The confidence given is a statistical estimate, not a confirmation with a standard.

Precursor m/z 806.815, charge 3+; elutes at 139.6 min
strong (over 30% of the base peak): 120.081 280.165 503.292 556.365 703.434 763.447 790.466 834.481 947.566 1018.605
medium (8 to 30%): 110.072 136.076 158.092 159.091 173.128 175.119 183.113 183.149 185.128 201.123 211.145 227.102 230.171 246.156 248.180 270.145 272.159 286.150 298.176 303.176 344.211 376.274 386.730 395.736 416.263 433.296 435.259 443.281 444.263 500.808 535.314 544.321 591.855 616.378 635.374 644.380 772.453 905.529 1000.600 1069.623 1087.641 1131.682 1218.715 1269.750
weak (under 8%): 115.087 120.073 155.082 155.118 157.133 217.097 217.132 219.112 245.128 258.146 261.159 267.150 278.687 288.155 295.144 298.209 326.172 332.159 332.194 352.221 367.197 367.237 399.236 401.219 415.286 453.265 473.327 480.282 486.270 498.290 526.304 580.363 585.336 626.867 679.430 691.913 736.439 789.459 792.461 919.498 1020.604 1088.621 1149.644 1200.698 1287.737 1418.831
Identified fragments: {"immonium F": 120.08, "IA-CO internal": 157.13, "y1-NH3": 158.09, "LS-CO internal": 173.13, "y1": 175.12, "LS-H2O internal": 183.11, "PL-CO internal": 183.15, "IA internal": 185.13, "LS internal": 201.12, "PL internal": 211.15, "AF internal": 219.11, "cleaved tag": 230.17, "y2": 246.16, "SLG internal": 258.15, "IF internal": 261.16, "SIS-H2O internal": 270.15, "SIA internal": 272.16, "SPL-H2O internal": 280.17, "y3-NH3": 286.15, "SIS internal": 288.16, "SPL internal": 298.18, "IAL internal": 298.21, "y3": 303.18, "FSP internal": 332.16, "LAF internal": 332.19, "b1": 344.21, "y4-NH3": 399.24, "a2": 415.29, "y4": 416.26, "b2": 443.28, "y5-NH3": 486.27, "PLSIS internal": 498.29, "y5": 503.29, "b3": 556.37, "y6": 616.38, "b4": 703.43, "y7": 763.45, "b5-H2O": 772.45, "b5": 790.47, "y8": 834.48, "y9": 947.57, "b7": 1000.60, "y10": 1018.61, "b8-H2O": 1069.62, "b8": 1087.64, "y11": 1131.68, "y12": 1218.72, "b10-H2O": 1269.75, "b10": 1287.74, "y14": 1418.83}
Leading candidate: (tmt)-NVIFSPLSISIALAFLSLGAR
P(correct): 0.99
Mods: a TMT 6/10/11-plex tag on the N-terminus; Chemical formula: C111[13C]4H189N26[15N]O29; Theoretical neutral mass: 2417.4249 Da; Matched intensity: 72%; Cleavages seen: 19 of 20; Source protein: Serpin A3-8 (SERPINA3-8, A6QPQ2); Neutral mass: 2417.423 Da; Stretches of unproven order: P6-L7

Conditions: The biological material was derived from Bos taurus. Naturally occurring bovine mastitis was studied by quantifying milk and serum proteome changes in healthy cows, cows with subclinical mastitis and cows with clinical mastitis. Samples from individual cows were TMT sixplex labelled together with a pooled internal standard and analysed by shotgun LC-MS/MS; these runs are the serum sets. Conditions of this sample: material: serum. Digestion was done with trypsin. Instrument used: Q Exactive.